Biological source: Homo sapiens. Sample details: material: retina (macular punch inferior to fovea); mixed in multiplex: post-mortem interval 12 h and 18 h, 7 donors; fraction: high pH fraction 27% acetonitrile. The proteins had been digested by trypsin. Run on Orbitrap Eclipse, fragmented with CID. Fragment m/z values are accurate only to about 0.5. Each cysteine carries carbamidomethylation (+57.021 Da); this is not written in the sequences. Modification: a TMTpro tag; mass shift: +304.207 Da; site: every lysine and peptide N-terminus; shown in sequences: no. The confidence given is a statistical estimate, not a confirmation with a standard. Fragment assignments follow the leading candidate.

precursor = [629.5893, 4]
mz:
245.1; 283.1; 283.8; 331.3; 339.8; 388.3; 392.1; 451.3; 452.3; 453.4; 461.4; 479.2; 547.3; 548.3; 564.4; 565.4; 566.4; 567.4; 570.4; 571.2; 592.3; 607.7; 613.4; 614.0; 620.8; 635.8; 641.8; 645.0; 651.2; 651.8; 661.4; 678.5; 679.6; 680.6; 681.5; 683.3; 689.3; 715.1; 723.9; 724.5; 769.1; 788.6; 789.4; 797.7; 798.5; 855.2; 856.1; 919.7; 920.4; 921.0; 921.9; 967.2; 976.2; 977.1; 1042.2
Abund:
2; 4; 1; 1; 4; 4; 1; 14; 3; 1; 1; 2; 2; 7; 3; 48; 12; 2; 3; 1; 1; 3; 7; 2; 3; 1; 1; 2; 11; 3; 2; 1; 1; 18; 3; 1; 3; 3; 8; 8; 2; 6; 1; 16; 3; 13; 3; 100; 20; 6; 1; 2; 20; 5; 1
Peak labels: 451.3: y1, 565.4: y2, 283.1: y2^2, 339.8: y3^2, 680.6: b9^2, 723.9: b10^2, 797.7: b11^2, 855.2: b12^2, 919.7: b13^2, 976.2: b14^2, 548.3: y2-NH3, 452.3: y1 isotope, 566.4: y2 isotope
What it could be:
  VDEFVTHNLSFDEINK (confident, 99%)
Theoretical neutral mass: 2514.3251 Da
Precursor error: +1.2 ppm
Intensity explained: 67%
Bonds covered: 7 of 15
Source protein: Alcohol dehydrogenase class-3 (ADH5, P11766)
Species: Homo sapiens
Precursor neutral mass: 2514.328 Da